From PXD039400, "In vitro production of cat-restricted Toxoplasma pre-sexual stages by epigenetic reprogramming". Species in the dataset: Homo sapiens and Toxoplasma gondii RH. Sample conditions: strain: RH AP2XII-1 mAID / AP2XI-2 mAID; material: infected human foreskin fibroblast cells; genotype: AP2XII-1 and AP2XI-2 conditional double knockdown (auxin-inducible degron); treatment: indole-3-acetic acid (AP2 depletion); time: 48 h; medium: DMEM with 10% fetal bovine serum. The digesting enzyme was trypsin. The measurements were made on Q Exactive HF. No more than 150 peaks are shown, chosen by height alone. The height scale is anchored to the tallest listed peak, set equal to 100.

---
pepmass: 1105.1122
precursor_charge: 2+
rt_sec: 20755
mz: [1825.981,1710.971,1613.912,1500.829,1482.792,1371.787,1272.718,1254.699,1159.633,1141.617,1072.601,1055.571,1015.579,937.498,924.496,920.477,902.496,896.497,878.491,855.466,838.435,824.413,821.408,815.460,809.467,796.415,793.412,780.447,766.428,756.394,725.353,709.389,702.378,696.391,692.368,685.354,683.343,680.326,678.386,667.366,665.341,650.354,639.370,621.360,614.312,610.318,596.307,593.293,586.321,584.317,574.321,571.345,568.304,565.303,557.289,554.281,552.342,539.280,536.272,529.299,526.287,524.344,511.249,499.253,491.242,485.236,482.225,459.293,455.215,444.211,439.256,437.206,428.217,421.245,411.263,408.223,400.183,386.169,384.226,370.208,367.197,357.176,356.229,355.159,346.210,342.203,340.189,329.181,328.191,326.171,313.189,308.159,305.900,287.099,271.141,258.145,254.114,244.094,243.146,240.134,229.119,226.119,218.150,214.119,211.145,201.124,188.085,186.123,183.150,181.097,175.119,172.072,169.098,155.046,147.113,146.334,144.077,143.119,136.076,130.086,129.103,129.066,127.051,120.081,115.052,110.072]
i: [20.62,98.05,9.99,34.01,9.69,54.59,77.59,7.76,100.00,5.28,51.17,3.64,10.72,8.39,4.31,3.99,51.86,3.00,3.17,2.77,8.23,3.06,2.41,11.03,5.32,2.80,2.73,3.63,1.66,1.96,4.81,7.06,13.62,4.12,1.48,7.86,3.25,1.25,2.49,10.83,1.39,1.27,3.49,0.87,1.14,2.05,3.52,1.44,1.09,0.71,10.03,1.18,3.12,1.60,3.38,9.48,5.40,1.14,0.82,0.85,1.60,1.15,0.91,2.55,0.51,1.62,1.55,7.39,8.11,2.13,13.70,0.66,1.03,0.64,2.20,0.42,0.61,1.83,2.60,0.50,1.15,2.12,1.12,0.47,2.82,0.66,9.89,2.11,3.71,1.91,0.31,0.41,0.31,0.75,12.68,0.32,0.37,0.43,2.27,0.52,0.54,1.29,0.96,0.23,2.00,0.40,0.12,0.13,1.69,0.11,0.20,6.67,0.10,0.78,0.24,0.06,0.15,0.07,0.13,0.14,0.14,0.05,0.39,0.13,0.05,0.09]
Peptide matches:
#1 GNVIDPLEVISGISLQDLQAK	near certain
Modified residues: none
Formula: C97H165N25O33
Calculated monoisotopic mass: 2208.2002 Da
Matched intensity: 86%
Bonds covered: 19 of 20
Observed mass: 2208.210 Da
Order taken from the database: G1-N2
Matched peaks:
1159.633  y11
1710.971  y16
1272.718  y12
1371.787  y13
902.496  y8
1072.601  y10
1500.829  y14
1825.981  y17
439.256  int. IDPL
702.378  y6
271.141  b3
815.460  y7
1015.579  y9
574.321  y5
1613.912  y15
340.189  int. PLE
937.498  b9
838.435  b8
455.215  int. DPLE
685.354  y6-NH3
1254.699  y12-H2O
459.293  y4
709.389  b7
172.072  b2
552.342  int. PLEVI
1141.617  y11-H2O
920.477  b9-NH3
1055.571  y10-NH3
596.307  b6
639.370  int. PLEVIS
557.289  y5-NH3
346.210  y3
384.226  b4
499.253  b5
821.408  b8-NH3
243.146  a3
444.211  int. SLQD
357.176  int. LQD
329.181  y3-NH3
211.145  int. PL
326.171  int. IDP
183.150  int. PL-CO
485.236  int. QDLQ
482.225  b5-NH3
692.368  b7-NH3
367.197  b4-NH3
356.229  a4
428.217  int. DLQA
218.150  y2
155.046  b2-NH3
342.203  int. LEV
229.119  int. ID
240.134  int. ISG-H2O
244.094  int. QD
201.124  y2-NH3
254.114  b3-NH3
258.145  int. ISG
313.189  int. LQA
147.113  y1
214.119  int. NV
144.077  a2
129.103  y1-H2O
130.086  y1-NH3
186.123  int. NV-CO